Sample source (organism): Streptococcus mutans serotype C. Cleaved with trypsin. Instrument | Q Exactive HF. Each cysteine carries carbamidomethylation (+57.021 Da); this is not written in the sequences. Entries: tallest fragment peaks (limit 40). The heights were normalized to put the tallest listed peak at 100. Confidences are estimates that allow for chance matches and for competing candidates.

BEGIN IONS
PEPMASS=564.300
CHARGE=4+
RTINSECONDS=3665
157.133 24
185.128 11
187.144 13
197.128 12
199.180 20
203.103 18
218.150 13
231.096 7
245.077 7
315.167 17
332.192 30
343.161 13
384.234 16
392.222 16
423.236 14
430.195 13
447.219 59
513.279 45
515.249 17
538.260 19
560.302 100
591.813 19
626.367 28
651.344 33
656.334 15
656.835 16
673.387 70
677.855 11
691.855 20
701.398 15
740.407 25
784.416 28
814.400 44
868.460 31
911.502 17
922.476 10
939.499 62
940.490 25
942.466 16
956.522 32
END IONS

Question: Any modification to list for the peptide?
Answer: None to report.

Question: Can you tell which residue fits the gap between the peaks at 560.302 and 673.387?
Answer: A residue mass of 113.084, that of leucine or isoleucine (L/I), matches the observed gap of 113.085.

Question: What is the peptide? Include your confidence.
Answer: RQVELNQAKDEAAQIIDNAK
Reliability: very strong

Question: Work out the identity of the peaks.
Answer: y2 (218.150), y3 (332.192), y4 (447.219), y5 (560.302), y6 (673.387), b3 (384.234), b4 (513.279), b5 (626.367), b6 (740.407), b7 (868.460), b8 (939.499), b10 2+ (591.813), b11 2+ (656.334), b12 2+ (691.855), y3-NH3 (315.167), y4-NH3 (430.195), y7-NH3 (784.416), y7-H2O 2+ (392.222), b8-NH3 (922.476), a8 (911.502), int. DE (245.077), int. IDN (343.161), b11 2+ isotope (656.835)

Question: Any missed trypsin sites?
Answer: Cleavage was missed after R1 and K9, for a total of 2.